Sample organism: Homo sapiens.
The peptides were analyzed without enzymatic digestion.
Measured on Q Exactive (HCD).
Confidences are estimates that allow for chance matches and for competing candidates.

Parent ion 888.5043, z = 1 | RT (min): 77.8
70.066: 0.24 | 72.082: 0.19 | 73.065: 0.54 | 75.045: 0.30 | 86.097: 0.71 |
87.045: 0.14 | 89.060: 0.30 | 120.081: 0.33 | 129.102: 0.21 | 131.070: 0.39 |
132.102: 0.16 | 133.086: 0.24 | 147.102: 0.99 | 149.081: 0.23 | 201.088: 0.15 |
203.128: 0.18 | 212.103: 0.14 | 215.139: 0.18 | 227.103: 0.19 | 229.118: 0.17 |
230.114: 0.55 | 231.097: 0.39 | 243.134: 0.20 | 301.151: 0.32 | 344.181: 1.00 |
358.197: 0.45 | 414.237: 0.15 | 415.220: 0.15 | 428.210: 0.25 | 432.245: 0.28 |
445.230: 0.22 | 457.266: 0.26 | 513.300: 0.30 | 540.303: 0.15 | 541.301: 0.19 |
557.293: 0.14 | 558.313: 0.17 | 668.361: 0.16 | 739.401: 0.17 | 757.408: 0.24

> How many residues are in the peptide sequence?
8 residues in total.

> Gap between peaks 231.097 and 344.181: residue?
The peaks are 113.084 apart, matching leucine or isoleucine (L/I) with residue mass 113.084.

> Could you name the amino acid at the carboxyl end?
L/I = leucine or isoleucine.

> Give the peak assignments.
[(344.181, "b3"), (86.097, "immonium L/I"), (231.097, "b2"), (301.151, "internal TQA"), (432.245, "y4"), (457.266, "b4"), (757.408, "b7"), (739.401, "b7-H2O"), (558.313, "b5"), (132.102, "y1"), (668.361, "b6-H2O"), (415.220, "y4-NH3"), (540.303, "b5-H2O"), (414.237, "y4-H2O")]

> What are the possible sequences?
TELITQAL
Reliability: near certain

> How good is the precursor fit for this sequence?
A theoretical m/z of 888.5037 puts the error at +0.7 ppm.

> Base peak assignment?
The m/z 344.181 peak is b3, meaning the first 3 residues (TEL), charge 1+.

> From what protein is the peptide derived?
Sorting nexin-15 (SNX15, Q9NRS6), residues 273 to 280.

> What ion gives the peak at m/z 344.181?
At m/z 344.181 the ion is b3, which denotes the first 3 residues (TEL), charge 1+.